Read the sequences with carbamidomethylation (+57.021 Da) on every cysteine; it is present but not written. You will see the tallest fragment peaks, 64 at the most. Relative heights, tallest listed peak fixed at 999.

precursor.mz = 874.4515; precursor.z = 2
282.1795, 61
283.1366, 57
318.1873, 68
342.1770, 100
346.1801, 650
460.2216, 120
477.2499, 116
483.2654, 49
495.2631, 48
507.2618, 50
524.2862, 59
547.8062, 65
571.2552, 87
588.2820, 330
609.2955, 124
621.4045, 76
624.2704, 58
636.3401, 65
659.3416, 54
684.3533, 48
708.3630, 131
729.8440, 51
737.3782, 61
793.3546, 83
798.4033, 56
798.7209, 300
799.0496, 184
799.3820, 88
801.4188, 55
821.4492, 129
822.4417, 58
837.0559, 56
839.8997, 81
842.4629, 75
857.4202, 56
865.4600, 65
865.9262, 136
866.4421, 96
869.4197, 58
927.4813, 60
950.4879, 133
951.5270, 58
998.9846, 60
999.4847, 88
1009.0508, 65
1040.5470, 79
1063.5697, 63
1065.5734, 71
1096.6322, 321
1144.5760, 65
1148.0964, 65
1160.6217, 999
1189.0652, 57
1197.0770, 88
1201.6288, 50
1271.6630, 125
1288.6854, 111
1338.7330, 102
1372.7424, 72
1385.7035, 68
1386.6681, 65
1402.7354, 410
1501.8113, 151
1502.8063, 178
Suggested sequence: M[Oxidation]VVNQPLELVDM[Oxidation]VTK (almost certain, 99%)
Precursor mass error: -0.7 ppm; Share of listed intensity explained: 63%; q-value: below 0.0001; Observed mass: 1746.888 Da
Fragment matches:
  282.18 b3-CH4SO+
  318.19 a3+
  342.18 internal-VNQ
  346.18 b3+
  460.22 b4+
  524.29 b5-CH4SO+
  571.26 b5-NH3+
  588.28 b5+
  609.30 y5+
  636.34 y11-NH3++
  708.36 y6+
  821.45 y7+
  865.46 precursor-H2O++
  865.93 precursor-NH3++
  950.49 y8+
  1040.55 b9+
  1063.57 y9+
  1096.63 y10-CH4SO+
  1160.62 y10+
  1271.66 y11-NH3+
  1288.69 y11+
  1338.73 y12-CH4SO+
  1385.70 y12-NH3+
  1402.74 y12+
  1501.81 y13+
  1502.81 y13+ isotope

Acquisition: The digestion used trypsin. The spectra come from Orbitrap Exploris 480, and fragmentation was by HCD.